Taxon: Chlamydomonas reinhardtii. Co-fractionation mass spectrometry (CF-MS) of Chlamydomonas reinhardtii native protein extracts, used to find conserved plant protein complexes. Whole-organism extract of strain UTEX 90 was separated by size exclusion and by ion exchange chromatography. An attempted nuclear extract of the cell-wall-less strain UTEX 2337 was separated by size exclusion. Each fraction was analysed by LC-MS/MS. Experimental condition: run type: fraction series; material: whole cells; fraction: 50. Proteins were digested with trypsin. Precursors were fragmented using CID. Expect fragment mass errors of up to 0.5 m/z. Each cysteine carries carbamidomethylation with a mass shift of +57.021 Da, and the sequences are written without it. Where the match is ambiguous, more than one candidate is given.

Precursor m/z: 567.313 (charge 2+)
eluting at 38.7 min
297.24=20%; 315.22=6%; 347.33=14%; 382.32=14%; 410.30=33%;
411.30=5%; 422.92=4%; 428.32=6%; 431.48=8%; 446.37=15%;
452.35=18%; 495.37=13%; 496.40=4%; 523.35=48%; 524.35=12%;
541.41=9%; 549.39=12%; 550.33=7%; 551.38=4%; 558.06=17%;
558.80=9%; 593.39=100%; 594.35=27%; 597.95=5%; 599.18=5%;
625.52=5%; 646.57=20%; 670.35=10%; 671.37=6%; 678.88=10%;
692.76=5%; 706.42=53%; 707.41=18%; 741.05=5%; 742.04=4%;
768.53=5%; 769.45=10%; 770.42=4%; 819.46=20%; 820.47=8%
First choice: EGQIIFVAEK
Posterior probability: 99%
Chemical formula: C52H84N12O16
Explained intensity: 65%
Bonds covered: 5 of 9
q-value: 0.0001
From protein: Uncharacterized protein (CHLRE_16g673729v5, A8J3C3)
Position in protein: 112-121
Taxon: Chlamydomonas reinhardtii
Order not shown by the fragments: E1-Q3, A8-K10
Annotated peaks: 347.33 y3+ | 446.37 y4+ | 593.39 y5+ | 706.42 y6+ | 819.46 y7+ | 315.22 b3+ | 541.41 b5+ | 523.35 b5-H2O+ | 670.35 b6-H2O+ | 769.45 b7-H2O+ | 297.24 b3-H2O+ or y5++ | 410.30 b4-H2O+ or y7++ | 594.35 y5+ M+1 | 707.41 y6+ M+1 | 820.47 y7+ M+1